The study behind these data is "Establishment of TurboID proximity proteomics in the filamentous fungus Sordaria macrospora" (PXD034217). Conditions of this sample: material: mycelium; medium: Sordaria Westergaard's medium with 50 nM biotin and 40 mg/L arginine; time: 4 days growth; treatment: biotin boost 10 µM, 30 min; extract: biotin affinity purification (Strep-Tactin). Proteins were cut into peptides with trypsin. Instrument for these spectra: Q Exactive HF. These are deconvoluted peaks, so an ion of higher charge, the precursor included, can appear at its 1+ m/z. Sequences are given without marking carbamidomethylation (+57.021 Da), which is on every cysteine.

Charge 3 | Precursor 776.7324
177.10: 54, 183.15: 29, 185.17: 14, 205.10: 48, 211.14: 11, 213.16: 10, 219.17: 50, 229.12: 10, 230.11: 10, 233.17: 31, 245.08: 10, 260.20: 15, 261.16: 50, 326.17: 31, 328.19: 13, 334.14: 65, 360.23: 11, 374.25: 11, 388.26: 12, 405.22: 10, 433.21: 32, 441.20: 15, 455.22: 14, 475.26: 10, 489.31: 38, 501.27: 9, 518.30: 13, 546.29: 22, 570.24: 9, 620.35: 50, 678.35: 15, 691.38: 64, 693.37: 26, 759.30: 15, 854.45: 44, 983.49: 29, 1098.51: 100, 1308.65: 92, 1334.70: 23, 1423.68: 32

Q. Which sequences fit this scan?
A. GFEVLFLVDPIDEYAMTQLK
Match probability: 0.99
Alternative assignments: nothing close

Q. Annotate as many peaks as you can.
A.
ion	m/z
y9	1098.51
y11	1308.65
b3	334.14
y6	691.38
a2	177.10
internal-LF	261.16
y5	620.35
b2	205.10
y7	854.45
y4	489.31
b4	433.21
y12	1423.68
internal-LF-CO	233.17
internal-DPI	326.17
internal-PI-CO	183.15
y8	983.49
b5	546.29
internal-DPID	441.20
y2	260.20
internal-PIDE	455.22
internal-VL-CO	185.17
internal-LVD	328.19
a5	518.30
y3	388.26
internal-VLF	360.23
internal-LFL	374.25
internal-PI	211.14
a4	405.22
internal-TQ	230.11
internal-FLVD	475.26
internal-VL	213.16
internal-EV	229.12
internal-DE	245.08